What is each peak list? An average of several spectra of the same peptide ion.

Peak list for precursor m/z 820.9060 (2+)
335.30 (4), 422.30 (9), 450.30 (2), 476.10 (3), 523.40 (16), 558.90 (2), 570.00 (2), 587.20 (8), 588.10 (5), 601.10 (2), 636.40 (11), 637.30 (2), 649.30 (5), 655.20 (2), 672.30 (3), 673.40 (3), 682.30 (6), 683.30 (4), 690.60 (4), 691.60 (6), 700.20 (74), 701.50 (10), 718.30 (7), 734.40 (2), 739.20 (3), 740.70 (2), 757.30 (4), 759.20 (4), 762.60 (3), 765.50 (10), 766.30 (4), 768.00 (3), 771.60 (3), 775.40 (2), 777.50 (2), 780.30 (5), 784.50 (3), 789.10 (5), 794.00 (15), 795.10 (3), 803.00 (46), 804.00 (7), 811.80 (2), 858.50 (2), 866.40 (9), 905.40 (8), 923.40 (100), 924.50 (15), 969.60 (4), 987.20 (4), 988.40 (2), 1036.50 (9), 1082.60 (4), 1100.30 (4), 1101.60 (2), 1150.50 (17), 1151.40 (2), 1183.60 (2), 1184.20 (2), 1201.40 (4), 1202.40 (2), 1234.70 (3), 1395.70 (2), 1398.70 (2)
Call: ELTM[Oxidation]NIGTEITSSTK (confidence 99%)
Modifications: oxidation on M4; Share of listed intensity explained: 63%; Protein's organism: Schizosaccharomyces pombe
Annotation: 335.30 y_3; 422.30 y_4; 523.40 y_5; 587.20 b_5-18; 636.40 y_6; 637.30 y_6 iso1; 649.30 y_12(2+); 700.20 y_13(2+) or b_6-18; 701.50 b_6-17; 718.30 b_6; 757.30 b_7-18; 765.50 y_7; 775.40 b_7; 858.50 b_8-18; 866.40 y_8; 905.40 y_9-18; 923.40 y_9; 924.50 y_9 iso1; 1036.50 y_10; 1101.60 b_10-17; 1150.50 y_11; 1151.40 y_11 iso1

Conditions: organism=Schizosaccharomyces pombe. Fragmented by CID. Fragment masses are of low resolution, good to about 0.5 m/z.